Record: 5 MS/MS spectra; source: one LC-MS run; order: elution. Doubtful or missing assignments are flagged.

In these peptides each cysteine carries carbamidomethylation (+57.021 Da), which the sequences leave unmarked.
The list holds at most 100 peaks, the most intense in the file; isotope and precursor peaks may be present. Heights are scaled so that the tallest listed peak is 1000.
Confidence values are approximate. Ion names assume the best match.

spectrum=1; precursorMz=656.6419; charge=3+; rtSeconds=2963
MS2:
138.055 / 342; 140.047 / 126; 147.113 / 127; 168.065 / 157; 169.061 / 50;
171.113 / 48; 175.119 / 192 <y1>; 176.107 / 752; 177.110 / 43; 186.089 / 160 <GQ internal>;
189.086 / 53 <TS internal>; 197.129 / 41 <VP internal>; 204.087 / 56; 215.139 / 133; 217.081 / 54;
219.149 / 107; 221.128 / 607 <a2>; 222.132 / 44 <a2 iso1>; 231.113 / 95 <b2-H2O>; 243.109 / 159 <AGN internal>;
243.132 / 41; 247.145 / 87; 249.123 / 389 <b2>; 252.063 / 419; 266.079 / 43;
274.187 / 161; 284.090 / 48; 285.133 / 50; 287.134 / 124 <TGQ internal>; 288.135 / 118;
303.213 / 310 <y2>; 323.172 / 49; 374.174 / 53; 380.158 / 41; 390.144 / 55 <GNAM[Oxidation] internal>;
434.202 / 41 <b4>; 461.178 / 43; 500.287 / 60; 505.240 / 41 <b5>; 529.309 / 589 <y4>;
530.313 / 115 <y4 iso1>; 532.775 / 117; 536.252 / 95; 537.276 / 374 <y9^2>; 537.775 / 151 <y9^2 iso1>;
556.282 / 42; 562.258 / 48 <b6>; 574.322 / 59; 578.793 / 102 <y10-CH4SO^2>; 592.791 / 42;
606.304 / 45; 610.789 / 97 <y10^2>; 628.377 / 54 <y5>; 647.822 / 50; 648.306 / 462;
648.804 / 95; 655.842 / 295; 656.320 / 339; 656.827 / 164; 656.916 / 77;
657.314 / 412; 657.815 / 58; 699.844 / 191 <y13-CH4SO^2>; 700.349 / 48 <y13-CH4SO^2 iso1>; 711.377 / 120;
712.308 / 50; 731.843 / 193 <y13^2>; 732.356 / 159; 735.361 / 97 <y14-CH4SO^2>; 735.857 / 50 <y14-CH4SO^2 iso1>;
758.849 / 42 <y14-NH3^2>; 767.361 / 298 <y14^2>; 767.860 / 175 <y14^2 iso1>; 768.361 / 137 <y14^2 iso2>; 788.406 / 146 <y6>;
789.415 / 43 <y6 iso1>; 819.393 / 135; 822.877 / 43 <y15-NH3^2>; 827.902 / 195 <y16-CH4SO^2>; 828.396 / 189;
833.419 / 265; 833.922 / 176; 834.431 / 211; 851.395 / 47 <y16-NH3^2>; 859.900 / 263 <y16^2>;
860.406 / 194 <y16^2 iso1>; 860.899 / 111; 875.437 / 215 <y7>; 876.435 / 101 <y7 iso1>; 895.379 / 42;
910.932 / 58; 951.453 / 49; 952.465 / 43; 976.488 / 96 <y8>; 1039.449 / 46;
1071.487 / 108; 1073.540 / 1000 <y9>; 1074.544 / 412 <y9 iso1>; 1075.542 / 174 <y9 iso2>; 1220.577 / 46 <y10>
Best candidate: FTGQAGNAM[Oxidation]PTSCVPEKR picked at isotope +1
Match confidence: very high
Not ruled out: nothing close
Mods: oxidation on M9
Source protein: UMOD/GP2/OIT3-like D8C domain-containing protein (NEMVEDRAFT_v1g239786, A7RPI5)
Position in protein: 83-100

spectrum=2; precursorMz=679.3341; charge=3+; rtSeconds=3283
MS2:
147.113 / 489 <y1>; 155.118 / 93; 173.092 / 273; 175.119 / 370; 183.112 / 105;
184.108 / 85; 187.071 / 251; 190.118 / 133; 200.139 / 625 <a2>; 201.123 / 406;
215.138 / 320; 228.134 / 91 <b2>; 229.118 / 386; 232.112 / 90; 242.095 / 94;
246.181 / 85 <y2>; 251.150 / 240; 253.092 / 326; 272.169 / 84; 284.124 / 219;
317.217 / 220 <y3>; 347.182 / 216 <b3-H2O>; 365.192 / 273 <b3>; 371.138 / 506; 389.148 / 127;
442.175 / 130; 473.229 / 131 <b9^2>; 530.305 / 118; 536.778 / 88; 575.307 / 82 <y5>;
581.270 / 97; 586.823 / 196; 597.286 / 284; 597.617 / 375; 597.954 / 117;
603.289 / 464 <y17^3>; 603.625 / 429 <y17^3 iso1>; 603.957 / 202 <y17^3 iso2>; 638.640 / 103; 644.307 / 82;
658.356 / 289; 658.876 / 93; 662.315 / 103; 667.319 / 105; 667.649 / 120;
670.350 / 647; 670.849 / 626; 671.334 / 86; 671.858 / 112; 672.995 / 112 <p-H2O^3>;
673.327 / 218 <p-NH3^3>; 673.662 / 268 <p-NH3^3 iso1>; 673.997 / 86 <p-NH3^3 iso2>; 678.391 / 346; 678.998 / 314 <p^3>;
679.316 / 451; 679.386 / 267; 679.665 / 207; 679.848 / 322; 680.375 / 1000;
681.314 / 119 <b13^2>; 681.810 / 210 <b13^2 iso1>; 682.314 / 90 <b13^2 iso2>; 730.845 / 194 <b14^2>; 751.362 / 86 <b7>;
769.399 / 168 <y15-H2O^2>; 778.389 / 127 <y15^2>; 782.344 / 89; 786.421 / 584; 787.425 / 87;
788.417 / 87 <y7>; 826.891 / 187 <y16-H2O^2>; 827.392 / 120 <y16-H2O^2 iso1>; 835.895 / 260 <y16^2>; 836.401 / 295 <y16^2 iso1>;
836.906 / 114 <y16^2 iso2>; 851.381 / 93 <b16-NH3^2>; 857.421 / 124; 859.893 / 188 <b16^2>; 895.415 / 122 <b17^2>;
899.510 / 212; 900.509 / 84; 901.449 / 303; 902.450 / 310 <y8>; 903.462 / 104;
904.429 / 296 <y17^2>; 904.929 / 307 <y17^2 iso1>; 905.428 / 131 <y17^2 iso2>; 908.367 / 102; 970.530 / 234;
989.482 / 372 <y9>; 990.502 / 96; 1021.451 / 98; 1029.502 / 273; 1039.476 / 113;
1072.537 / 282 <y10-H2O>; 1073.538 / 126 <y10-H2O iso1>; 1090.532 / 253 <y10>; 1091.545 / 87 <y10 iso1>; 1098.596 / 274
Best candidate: NLHDALSGHTSNNVEEAVK picked at isotope +1
Match confidence: very high
Not ruled out: nothing close
Mods: none

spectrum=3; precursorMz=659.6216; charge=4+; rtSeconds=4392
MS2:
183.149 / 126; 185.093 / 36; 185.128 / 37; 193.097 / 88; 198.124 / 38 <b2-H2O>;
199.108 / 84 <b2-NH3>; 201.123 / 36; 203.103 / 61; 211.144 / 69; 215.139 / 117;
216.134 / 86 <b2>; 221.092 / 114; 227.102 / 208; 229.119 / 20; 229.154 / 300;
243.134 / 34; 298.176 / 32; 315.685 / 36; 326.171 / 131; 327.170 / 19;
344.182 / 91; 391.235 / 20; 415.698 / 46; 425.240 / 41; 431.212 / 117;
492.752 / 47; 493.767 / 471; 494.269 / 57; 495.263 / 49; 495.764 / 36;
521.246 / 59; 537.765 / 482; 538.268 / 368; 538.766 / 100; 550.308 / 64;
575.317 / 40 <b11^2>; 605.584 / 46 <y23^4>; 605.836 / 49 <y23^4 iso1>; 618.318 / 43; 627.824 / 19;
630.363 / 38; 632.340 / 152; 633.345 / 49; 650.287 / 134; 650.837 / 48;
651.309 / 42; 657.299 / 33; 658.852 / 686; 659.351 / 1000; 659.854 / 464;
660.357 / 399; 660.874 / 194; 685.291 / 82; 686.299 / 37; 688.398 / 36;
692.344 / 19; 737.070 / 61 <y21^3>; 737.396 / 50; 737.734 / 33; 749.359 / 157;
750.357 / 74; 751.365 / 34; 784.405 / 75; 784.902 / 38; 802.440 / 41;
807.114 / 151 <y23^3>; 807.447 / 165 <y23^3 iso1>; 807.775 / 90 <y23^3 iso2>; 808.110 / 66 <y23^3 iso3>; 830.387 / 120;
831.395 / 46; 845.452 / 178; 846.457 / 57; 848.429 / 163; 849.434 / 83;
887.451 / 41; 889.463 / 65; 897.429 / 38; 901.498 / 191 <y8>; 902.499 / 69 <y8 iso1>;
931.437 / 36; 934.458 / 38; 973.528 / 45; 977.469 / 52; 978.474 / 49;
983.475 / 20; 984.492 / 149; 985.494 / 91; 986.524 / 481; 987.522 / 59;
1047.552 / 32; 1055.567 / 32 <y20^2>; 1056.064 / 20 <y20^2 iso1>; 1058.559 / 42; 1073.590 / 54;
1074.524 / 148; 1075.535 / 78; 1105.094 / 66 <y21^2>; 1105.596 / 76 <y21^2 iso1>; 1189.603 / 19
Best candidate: SKPIVESIAHSAIGNTKPLNETSLK picked at isotope +1
Match confidence: low
Not ruled out: nothing close

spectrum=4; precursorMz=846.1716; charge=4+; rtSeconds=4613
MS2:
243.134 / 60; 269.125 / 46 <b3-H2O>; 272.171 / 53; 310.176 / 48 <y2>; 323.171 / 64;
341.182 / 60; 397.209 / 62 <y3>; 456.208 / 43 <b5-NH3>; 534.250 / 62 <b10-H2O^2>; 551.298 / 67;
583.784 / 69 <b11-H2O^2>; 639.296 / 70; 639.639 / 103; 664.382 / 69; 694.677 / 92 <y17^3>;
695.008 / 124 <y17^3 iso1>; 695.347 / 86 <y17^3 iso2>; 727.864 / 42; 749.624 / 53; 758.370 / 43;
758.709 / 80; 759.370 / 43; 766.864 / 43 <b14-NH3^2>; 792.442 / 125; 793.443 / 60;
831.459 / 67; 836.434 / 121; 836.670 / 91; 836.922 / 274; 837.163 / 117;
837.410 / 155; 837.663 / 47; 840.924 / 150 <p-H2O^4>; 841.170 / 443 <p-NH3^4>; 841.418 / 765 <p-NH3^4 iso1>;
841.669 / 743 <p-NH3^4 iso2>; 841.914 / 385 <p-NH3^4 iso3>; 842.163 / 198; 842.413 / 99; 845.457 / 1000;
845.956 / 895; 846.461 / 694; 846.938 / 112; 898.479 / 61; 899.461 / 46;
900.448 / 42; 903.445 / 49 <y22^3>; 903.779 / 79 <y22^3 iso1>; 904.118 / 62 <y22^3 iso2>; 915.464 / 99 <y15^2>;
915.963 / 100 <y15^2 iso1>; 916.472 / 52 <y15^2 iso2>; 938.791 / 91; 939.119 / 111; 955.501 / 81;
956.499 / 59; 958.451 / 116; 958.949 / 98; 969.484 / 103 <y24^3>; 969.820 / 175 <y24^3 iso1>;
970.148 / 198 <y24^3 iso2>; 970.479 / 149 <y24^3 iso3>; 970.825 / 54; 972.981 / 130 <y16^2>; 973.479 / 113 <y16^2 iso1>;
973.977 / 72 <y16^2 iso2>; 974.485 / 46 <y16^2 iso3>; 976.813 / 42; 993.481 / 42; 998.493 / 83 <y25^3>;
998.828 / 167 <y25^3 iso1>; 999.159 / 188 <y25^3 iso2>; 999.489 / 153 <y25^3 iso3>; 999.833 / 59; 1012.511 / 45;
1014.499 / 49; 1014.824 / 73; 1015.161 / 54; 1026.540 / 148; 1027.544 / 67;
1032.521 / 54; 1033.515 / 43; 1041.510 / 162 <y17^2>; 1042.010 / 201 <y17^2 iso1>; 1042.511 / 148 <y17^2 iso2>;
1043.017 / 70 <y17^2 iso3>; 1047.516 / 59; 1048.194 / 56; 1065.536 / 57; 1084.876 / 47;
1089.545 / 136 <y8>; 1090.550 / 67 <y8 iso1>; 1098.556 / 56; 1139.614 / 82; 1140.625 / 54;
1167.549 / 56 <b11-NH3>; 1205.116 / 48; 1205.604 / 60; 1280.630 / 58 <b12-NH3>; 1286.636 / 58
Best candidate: QGTVSPTHYNVIHDTTGLRPDHWQQLSYK picked at isotope +3
Match confidence: high
Not ruled out: nothing close
Mods: none

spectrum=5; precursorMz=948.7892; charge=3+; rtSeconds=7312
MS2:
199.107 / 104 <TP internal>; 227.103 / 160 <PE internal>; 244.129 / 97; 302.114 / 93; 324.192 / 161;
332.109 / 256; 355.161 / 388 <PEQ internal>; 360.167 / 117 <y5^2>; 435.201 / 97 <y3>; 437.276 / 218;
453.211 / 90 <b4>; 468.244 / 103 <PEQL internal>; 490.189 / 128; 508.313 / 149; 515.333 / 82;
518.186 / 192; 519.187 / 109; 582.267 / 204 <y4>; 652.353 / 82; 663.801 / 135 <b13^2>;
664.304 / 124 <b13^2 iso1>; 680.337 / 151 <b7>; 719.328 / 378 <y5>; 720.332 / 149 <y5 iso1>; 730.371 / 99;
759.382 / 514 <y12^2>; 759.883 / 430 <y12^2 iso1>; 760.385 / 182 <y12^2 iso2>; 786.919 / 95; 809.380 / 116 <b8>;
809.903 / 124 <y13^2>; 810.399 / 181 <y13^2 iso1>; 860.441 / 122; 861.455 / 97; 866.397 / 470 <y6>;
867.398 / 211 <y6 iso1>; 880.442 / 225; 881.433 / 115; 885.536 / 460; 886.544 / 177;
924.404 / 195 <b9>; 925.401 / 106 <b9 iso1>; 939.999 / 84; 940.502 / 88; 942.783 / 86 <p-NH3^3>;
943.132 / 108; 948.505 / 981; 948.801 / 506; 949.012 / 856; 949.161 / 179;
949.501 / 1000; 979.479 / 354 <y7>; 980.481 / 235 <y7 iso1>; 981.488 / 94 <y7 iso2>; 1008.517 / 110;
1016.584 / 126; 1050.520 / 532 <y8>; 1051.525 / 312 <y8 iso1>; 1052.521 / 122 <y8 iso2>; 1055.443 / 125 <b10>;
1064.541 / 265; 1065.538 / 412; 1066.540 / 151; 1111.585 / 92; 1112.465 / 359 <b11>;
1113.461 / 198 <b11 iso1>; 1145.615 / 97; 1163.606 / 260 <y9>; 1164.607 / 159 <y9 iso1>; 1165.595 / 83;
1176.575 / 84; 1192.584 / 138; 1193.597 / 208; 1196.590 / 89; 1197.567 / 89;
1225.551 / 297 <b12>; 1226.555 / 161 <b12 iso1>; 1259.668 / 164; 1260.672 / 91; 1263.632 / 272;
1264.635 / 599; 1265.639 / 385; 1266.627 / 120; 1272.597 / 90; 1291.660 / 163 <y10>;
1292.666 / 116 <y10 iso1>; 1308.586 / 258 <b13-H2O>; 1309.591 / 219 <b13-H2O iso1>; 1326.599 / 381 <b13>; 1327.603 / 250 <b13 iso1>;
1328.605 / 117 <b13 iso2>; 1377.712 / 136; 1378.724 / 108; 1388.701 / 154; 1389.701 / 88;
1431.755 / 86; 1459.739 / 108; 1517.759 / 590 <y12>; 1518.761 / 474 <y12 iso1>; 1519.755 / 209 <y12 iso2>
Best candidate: LSDHGGIEDMGLTPEQLALFHFMER picked at isotope +1
Match confidence: very high
Not ruled out: nothing close
Mods: none
Source protein: Uncharacterized protein (NEMVEDRAFT_v1g202784, A7RVK8)
Position in protein: 399-423

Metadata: organism=Nematostella vectensis. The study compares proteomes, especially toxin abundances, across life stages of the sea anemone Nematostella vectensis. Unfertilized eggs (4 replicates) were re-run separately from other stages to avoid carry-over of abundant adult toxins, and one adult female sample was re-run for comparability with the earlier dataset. For digestion, trypsin was used. These are HCD spectra acquired on Q Exactive.